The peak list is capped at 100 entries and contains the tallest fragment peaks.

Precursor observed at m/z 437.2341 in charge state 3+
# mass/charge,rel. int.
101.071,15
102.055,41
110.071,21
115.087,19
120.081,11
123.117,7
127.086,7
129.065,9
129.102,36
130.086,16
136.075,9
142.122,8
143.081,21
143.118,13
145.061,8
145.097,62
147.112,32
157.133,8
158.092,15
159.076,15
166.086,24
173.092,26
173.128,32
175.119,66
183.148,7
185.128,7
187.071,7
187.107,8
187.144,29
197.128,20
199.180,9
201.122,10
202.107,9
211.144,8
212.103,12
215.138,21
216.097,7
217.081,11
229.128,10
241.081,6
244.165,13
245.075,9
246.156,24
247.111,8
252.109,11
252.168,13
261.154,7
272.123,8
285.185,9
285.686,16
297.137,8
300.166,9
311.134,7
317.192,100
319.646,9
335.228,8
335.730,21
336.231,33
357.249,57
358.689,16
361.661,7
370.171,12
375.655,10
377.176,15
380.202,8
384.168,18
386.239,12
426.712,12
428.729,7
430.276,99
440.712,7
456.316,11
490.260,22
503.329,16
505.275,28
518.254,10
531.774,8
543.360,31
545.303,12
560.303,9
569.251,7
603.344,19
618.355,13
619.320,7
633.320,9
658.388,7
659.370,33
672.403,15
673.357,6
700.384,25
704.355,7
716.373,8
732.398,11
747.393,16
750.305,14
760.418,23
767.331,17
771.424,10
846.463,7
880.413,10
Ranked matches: {"KNHEEELLAAR": "very high, 99%"}
Modifications: none; Elemental formula: C55H92N18O19; Error: +1.4 ppm; Bonds covered: 7 of 10; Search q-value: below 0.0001; Order taken from the database: K1-H3
Peak assignments: y1 at 175.119, y2 at 246.156, y3 at 317.192, y4 at 430.276, y5 at 543.360, y6 at 672.403, b3 at 380.202, b5(2+) at 319.646, b6 at 767.331, b6(2+) at 384.168, b7 at 880.413, b7(2+) at 440.712, y1-NH3 at 158.092, y2-NH3 at 229.128, y3-NH3 at 300.166, b5-NH3(2+) at 311.134, b6-NH3 at 750.305, b6-NH3(2+) at 375.655, E immonium at 102.055, H immonium at 110.071
Further peaks fit a co-eluting peptide: VM(ox)TDVEDLRSK/3 at m/z 436.89, with y1 at 147.112, b2 at 247.111, y4 at 503.329, y5 at 618.355, y6 at 747.393, y7 at 846.463

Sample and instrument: Biological source: Danio rerio. The sample: material: whole brain homogenate. Protease for the digest: trypsin. Instrument of acquisition: Q Exactive.